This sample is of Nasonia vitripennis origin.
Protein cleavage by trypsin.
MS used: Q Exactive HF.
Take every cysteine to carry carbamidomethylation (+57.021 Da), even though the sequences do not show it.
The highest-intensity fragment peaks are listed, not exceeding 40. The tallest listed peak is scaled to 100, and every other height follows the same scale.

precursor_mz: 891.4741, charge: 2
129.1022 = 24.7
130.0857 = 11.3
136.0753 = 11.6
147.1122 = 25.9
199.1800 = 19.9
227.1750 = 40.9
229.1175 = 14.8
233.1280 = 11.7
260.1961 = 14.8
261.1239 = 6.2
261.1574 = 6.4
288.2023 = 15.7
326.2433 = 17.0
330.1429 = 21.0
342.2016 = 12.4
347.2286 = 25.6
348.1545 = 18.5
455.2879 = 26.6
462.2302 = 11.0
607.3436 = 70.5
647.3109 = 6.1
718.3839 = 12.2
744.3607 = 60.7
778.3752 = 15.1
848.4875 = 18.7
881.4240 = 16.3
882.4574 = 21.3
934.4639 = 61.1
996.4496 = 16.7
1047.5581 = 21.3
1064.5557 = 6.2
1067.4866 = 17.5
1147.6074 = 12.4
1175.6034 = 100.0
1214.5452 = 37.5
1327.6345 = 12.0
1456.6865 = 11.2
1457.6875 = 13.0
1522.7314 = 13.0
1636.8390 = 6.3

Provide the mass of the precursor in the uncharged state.
1780.934 Da, which is the difference m/z − 1.00728 multiplied by 2.

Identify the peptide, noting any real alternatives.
{"VREFSVTDIQPYSIK": "very high, 99%"}

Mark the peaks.
1175.6034  b(10)
607.3436  y(5)
934.4639  b(8)
147.1122  y(1)
347.2286  y(3)
129.1022  y(1)-H2O
1047.5581  b(9)
882.4574  precursor-H2O²⁺
330.1429  internal-PYS-H2O
848.4875  y(7)
348.1545  internal-PYS
229.1175  internal-DI
260.1961  y(2)
1522.7314  b(13)
1147.6074  a(10)
718.3839  b(6)
233.1280  internal-PY-CO
136.0753  imm(Y)
130.0857  y(1)-NH3
1064.5557  y(9)
261.1239  internal-PY

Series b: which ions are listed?
b6, b8, b9, b10 and b13.

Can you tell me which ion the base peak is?
m/z 1175.6034, ion b(10), the first 10 residues (VREFSVTDIQ), charge 1+.

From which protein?
97 kDa heat shock protein (A0A7M7H8Q3), residues 392 to 406; number of other genes with the same peptide: 1.

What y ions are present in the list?
y1, y2, y3, y5, y7 and y9.